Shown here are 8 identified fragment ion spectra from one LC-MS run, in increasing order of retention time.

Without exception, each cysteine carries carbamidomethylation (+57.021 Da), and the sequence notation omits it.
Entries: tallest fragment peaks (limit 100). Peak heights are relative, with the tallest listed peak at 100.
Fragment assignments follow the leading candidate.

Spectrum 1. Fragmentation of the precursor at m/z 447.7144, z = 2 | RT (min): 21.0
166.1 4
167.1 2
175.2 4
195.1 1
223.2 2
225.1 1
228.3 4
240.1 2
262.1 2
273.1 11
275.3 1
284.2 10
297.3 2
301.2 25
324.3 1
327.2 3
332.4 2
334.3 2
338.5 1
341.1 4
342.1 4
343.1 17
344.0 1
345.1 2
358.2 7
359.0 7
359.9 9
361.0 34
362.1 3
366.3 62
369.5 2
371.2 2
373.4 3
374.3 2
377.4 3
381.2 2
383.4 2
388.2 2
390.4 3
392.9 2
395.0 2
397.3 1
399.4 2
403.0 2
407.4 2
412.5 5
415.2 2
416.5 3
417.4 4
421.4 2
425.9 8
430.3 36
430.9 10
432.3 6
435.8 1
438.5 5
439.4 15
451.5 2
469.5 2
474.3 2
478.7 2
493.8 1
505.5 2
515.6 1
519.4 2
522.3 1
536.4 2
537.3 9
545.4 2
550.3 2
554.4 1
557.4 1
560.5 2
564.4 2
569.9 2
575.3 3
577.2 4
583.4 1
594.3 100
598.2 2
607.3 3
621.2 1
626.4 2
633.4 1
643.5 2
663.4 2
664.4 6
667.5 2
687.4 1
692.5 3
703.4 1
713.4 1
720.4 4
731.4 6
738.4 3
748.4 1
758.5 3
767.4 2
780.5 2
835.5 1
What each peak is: y1 +R at 175.2, y3 +QS at 390.4, y4 +F at 537.3, y5 +G at 594.3, y6 +H at 731.4, y6++ at 366.3, b2 +YH at 301.2, b3 +G at 358.2, b6 +FQS at 720.4, b6++ at 361.0, b2-NH3 at 284.2, a2 at 273.1
Match: YHGFQSR
Certainty: confident, 99%
Other candidates: none found
Modifications: none

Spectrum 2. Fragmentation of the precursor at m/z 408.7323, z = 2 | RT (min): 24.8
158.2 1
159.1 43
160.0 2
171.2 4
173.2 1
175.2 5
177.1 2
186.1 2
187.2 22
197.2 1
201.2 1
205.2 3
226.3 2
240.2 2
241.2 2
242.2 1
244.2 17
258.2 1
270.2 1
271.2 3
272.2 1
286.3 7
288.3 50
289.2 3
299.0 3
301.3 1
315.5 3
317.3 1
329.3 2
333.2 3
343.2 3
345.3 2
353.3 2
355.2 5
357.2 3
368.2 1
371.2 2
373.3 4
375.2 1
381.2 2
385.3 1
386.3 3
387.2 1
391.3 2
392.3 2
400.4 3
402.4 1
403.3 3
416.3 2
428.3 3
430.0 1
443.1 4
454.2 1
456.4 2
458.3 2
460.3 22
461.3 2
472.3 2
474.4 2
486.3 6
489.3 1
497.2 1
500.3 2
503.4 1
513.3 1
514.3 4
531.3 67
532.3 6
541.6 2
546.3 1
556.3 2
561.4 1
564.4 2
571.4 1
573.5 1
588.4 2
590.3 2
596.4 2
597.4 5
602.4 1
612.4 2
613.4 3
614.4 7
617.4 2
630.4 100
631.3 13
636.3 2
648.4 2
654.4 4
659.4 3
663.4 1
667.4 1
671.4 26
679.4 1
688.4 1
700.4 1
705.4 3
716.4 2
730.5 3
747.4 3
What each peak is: y1 +R at 175.2, y2 +L at 288.3, y3 +D at 403.3, y4 +G at 460.3, y5 +A at 531.3, y6 +V at 630.4, b2 +SV at 187.2, b3 +V at 286.3, b4 +A at 357.2, y5-NH3 at 514.3, y6-NH3 at 613.4, a2 at 159.1, y4 M+1 at 461.3, y5 M+1 at 532.3, y6 M+1 at 631.3
Match: SVVAGDLR
Certainty: confident, 99%
Other candidates: none found
Modifications: none

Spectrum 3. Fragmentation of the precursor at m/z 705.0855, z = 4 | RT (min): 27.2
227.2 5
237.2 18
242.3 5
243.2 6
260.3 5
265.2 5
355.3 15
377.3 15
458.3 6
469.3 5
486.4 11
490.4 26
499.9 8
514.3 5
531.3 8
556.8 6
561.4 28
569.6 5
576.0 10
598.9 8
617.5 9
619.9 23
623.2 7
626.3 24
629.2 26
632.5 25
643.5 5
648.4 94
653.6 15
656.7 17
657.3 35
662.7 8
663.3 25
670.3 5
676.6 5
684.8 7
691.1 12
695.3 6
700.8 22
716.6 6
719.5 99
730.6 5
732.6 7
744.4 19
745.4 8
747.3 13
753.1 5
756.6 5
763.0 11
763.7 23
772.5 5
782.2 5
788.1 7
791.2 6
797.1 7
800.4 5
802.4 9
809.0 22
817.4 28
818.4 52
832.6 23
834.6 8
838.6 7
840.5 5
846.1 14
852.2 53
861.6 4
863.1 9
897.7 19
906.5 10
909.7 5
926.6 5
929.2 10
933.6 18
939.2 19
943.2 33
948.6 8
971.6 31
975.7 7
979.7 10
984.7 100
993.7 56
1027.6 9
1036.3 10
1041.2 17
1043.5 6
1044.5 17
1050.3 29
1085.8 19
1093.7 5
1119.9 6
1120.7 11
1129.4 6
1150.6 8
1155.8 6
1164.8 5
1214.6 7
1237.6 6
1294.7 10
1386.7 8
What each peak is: y3 +TTR at 377.3, y4 +I at 490.4, y5 +A at 561.4, y6 +S at 648.4, y7 +A at 719.5, y8 +L at 832.6, y9 +T at 933.6, y10 +C at 1093.7, y11 +G at 1150.6, y12 +S at 1237.6, y13 +G at 1294.7, y14++ +H at 716.6, y16++ +AT at 802.4, y24+++ at 852.2, y25+++ +Y at 906.5, b2 +TY at 265.2, b4 +EH at 531.3, b8++ at 499.9, b10 +TD at 1214.6, b11++ +A at 643.5, b12 +T at 1386.7, b15++ +HGS at 834.6, b16++ +G at 863.1, b17++ +C at 943.2, b17+++ at 629.2, b18++ +T at 993.7, b19++ +L at 1050.3, b20++ +A at 1085.8, b22++ +SA at 1164.8, b18-H2O++ at 984.7, b19-H2O++ at 1041.2, a2 at 237.2, y11++ or b16+++ at 576.0
Match: TYEHPRVDTDATHGSGCTLASAITTR
Certainty: confident, 99%
Other candidates: none found
Modifications: only the fixed ones

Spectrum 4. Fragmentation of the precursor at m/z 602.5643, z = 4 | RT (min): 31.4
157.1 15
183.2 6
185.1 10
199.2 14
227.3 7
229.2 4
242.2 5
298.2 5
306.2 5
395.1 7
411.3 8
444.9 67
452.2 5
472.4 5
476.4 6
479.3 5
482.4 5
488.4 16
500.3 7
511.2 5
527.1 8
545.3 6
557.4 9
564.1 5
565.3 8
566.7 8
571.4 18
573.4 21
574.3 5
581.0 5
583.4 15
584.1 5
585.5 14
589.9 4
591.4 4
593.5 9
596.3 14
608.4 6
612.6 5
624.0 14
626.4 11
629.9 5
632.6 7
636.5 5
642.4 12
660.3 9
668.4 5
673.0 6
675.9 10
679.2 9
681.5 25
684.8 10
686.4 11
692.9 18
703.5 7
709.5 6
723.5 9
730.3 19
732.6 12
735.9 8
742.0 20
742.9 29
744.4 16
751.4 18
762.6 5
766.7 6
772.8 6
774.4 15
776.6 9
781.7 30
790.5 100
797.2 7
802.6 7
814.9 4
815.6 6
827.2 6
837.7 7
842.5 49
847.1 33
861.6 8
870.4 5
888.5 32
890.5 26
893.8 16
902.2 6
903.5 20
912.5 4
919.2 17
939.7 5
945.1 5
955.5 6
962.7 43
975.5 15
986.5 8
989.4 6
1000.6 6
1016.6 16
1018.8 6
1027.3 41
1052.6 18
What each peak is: y9 at 986.5, y11++ +HK at 626.4, y12++ +V at 675.9, y13++ +I at 732.6, y17++ at 962.7, y18++ +E at 1027.3, y20+++ +GL at 742.0, b2 +AL at 185.1, b3 +G at 242.2, a2 at 157.1, y5 or b6 at 571.4, y6 or b7 at 686.4, y16++ or b17++ at 919.2
Match: ALGLESDEEIVHKVSNDPEVVK
Certainty: confident, 99%
Other candidates: none found
Modifications: none

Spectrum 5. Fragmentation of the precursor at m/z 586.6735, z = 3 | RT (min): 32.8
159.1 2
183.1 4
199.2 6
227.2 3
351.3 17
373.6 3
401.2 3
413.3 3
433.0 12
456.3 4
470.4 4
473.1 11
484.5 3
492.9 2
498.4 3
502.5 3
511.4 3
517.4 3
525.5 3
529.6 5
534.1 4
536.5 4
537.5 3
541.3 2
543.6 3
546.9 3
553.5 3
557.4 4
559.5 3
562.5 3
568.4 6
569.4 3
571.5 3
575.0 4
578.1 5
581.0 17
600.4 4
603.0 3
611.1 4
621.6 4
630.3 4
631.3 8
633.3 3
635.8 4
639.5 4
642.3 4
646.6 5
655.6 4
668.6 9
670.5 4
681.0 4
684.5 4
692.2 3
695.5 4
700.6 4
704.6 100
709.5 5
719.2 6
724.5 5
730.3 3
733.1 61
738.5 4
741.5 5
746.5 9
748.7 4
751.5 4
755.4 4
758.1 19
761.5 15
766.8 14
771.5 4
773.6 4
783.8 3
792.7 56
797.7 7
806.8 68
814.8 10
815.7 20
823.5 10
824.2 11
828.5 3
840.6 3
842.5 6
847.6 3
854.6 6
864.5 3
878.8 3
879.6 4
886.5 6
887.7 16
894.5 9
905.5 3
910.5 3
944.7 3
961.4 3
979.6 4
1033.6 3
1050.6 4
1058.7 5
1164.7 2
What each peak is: y3 +GFK at 351.3, y6 +FAD at 684.5, y8 +PL at 894.5, y9 +R at 1050.6, y13++ at 766.8, y14++ +I at 823.5, b2 +LI at 227.2, b4 +DR at 498.4, b7 +PIR at 864.5, b7++ at 433.0, b12++ at 704.6, b13++ +G at 733.1, b14++ +F at 806.8, a2 at 199.2, y12+++ or b8-NH3++ at 473.1, precursor-H2O+++ at 581.0
Match: LIDRPIRPLFADGFK
Certainty: confident, 99%
Other candidates: none found
Modifications: none

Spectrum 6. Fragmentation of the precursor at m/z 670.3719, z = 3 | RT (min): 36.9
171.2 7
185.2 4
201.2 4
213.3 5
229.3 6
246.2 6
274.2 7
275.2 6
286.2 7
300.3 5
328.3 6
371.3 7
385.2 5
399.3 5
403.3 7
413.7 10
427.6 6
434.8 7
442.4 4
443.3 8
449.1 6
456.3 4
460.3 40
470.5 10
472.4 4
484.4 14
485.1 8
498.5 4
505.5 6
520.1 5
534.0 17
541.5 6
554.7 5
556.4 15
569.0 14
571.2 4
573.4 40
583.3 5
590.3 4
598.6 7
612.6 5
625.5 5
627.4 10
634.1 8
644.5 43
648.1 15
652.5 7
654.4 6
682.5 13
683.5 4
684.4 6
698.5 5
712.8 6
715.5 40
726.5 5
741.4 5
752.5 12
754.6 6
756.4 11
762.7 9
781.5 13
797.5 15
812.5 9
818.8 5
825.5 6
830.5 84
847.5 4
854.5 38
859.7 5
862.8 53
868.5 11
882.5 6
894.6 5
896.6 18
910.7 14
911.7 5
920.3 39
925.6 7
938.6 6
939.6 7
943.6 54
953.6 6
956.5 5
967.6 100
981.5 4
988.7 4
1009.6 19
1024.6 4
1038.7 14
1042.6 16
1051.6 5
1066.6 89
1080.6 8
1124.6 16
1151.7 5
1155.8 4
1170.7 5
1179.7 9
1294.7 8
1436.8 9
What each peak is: y4 at 403.3, y5 +G at 460.3, y6 +I at 573.4, y7 +A at 644.5, y8 +A at 715.5, y9 +D at 830.5, y10 +L at 943.6, y10++ at 472.4, y11 +V at 1042.6, y12 +L at 1155.8, y15++ +RSL at 756.4, y17++ +PD at 862.8, y18++ +D at 920.3, b2 +AV at 171.2, b3 +D at 286.2, b6 +PDR at 654.4, b7 +S at 741.4, b7++ at 371.3, b8 +L at 854.5, b9 +L at 967.6, b9++ at 484.4, b10 +V at 1066.6, b10++ at 534.0, b11 +L at 1179.7, b12 +D at 1294.7, b12++ at 648.1, b14 +AA at 1436.8, b18++ at 896.6, y2-NH3 at 201.2, y5-NH3 at 443.3, y6-NH3 at 556.4, y7-NH3 at 627.4, y9-H2O at 812.5, y10-H2O at 925.6, y11-H2O at 1024.6, a9 at 939.6, a10 at 1038.7
Match: AVDPDRSLLVLDAAIGQGAK
Certainty: confident, 99%
Other candidates: none found
Modifications: none

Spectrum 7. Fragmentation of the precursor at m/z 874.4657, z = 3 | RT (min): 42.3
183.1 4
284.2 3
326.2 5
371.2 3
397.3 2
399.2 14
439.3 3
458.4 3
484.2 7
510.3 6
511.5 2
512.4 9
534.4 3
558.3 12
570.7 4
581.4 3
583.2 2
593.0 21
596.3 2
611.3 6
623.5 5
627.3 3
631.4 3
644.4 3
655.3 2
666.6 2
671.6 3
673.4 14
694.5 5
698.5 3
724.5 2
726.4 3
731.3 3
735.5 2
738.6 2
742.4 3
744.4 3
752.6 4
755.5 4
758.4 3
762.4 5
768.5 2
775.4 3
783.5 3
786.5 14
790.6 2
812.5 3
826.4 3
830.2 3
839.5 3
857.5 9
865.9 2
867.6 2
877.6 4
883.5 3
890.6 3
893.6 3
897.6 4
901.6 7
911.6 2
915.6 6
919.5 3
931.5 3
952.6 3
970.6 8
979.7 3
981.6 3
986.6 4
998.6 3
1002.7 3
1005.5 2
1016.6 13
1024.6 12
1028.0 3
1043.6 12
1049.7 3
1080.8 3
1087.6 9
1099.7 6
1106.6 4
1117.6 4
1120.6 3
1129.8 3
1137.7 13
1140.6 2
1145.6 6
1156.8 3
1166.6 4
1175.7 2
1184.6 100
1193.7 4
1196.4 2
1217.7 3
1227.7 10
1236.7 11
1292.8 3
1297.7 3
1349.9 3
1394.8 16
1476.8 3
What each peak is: y6 at 558.3, y7 +D at 673.4, y8 +L at 786.5, y9 +D at 901.6, y10 +D at 1016.6, y11 +A at 1087.6, y12 +P at 1184.6, y12++ at 593.0, y13 +L at 1297.7, y14 +P at 1394.8, y16++ +EQ at 826.4, b5 at 510.3, b6 +L at 623.5, b7 +A at 694.5, b8 +Y at 857.5, b9 +L at 970.6, b10 +E at 1099.7, b11 +Q at 1227.7, y10-H2O at 998.6, b8-H2O at 839.5, b9-H2O at 952.6
Match: LAPLDLAYLEQPLPADDLDGAAALR
Certainty: confident, 99%
Other candidates: none found
Modifications: none

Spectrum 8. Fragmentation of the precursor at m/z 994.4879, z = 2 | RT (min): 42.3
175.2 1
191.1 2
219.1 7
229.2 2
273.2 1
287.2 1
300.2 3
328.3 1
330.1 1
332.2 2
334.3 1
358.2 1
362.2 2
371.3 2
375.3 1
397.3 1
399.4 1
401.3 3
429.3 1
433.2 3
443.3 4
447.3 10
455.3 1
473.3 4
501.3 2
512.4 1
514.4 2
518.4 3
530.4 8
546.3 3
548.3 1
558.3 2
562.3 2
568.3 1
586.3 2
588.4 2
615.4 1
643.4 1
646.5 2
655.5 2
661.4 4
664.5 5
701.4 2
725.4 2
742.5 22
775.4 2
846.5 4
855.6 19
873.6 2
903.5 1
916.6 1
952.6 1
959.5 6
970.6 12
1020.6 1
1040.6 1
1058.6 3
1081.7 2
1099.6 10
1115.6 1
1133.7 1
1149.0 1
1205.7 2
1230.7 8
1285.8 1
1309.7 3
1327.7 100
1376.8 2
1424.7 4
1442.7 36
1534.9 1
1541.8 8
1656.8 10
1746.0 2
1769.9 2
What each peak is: y1 +R at 175.2, y3 +LI at 401.3, y4 +E at 530.4, y6 +PD at 742.5, y7 +I at 855.6, y8 +D at 970.6, y9 +E at 1099.6, y10 +M at 1230.7, y11 +P at 1327.7, y11++ at 664.5, y12 +D at 1442.7, y13 +V at 1541.8, y14 +D at 1656.8, y15 +L at 1769.9, b2 +FA at 219.1, b3 +L at 332.2, b4 +D at 447.3, b5 +V at 546.3, b6 +D at 661.4, y11-H2O at 1309.7, y12-H2O at 1424.7, a2 at 191.1, a5 at 518.4
Match: FALDVDPMEDIPDELIR
Certainty: confident, 99%
Other candidates: none found
Modifications: none

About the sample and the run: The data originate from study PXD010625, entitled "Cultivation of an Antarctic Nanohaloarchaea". Experimental condition: run type: fraction series; organism: Candidatus Nanohaloarchaeum antarcticus with Halorubrum lacusprofundi (enrichment co-culture); material: cells (whole cell protein extract); extract: SDS-PAGE gel slice, in-gel trypsin digest; fraction: gel slice 52-95 kDa. The digestion used trypsin. Instrument: Orbitrap Fusion Lumos. MS2 resolution: low (0.5 m/z tolerance).